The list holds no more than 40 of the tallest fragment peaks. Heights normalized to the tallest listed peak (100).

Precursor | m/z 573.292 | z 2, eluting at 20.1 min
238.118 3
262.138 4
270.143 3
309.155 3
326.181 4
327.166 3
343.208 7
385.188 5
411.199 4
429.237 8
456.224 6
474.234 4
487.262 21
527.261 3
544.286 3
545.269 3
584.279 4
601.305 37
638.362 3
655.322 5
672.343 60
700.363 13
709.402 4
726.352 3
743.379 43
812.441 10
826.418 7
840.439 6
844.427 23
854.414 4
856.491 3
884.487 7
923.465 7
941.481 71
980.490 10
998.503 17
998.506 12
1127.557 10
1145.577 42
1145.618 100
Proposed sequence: FGPTAANGSPAR
Match confidence: 99%
Calculated mass: 1144.5625 Da
Share of listed intensity explained: 66%
Bond coverage: 8 of 11
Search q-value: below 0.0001
From protein: Putative NADH dehydrogenase/NAD(P)H nitroreductase CCNA_00059 (CCNA_00059, B8GXF0)
Location: 41-52
Order not fixed by the main ion series: G8-S9, P10-R12
Peak annotations:
941.481	y10
672.343	y7
743.379	y8
1145.577	parent
601.305	y6
844.427	y9
487.262	y5
998.503	y11
980.490	y11-H2O
826.418	y9-H2O
343.208	y3
923.465	y10-H2O
456.224	b5-H2O
385.188	b4-H2O
474.234	b5
326.181	y3-NH3
584.279	y6-NH3
545.269	b6
527.261	b6-H2O
726.352	y8-NH3
270.143	int PTA
327.166	int GPTA

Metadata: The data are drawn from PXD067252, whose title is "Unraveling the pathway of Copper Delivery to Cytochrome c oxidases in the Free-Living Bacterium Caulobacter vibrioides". The origin of the sample is Caulobacter vibrioides NA1000. Experimental condition: strain: NA1000; material: whole cells. The enzyme used for digestion was trypsin. Instrument of acquisition: timsTOF Pro.